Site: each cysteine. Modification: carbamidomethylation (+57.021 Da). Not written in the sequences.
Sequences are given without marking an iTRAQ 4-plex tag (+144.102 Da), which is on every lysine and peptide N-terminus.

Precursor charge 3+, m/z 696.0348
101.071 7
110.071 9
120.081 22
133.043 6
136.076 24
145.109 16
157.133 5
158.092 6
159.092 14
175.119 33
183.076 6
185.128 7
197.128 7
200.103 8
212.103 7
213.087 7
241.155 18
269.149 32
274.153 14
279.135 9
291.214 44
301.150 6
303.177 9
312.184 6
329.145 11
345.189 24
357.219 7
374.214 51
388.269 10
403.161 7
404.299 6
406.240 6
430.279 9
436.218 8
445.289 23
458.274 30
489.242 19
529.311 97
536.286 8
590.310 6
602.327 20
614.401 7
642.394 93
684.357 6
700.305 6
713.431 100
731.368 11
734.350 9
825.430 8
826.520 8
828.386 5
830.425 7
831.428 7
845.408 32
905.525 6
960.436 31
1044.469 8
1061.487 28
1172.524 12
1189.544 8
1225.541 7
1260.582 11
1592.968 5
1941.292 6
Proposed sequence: EAIALAIAQTN(deam)NELDAQR
Confidence: 98%
Modifications: deamidation on N11
Molecular formula: C85[13C]3H148N25[15N]O32
Mass error: +0.1 ppm
Intensity explained: 66%
Bond coverage: 17 of 17
From protein: Tektin-2 (Tekt2, Q922G7)
Position in protein: 241-258
Organism: Mus musculus
Observed mass: 2085.083 Da
Residues whose order the peaks leave open: none
Interpreted peaks:
101.071: immonium Q
145.109: cleaved tag
157.133: int(AI-CO)
158.092: y1-NH3
175.119: y1
185.128: int(AI)
200.103: int(AQ)
274.153: b1
301.150: int(AQT)
303.177: y2
345.189: b2
374.214: y3
430.279: a3
458.274: b3
489.242: y4
529.311: b4
602.327: y5
614.401: a5
642.394: b5
713.431: b6
731.368: y6
826.520: b7
828.386: y7-NH3
845.408: y7
960.436: y8
1044.469: y9-NH3
1061.487: y9
1172.524: y10-NH3
1189.544: y10
1260.582: y11

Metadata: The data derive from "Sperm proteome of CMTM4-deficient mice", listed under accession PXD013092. Sample: Mus musculus. Sample details: material: sperm; itraq mix: Cmtm4 knockout and wild type. Enzyme: trypsin. The instrument was Q Exactive.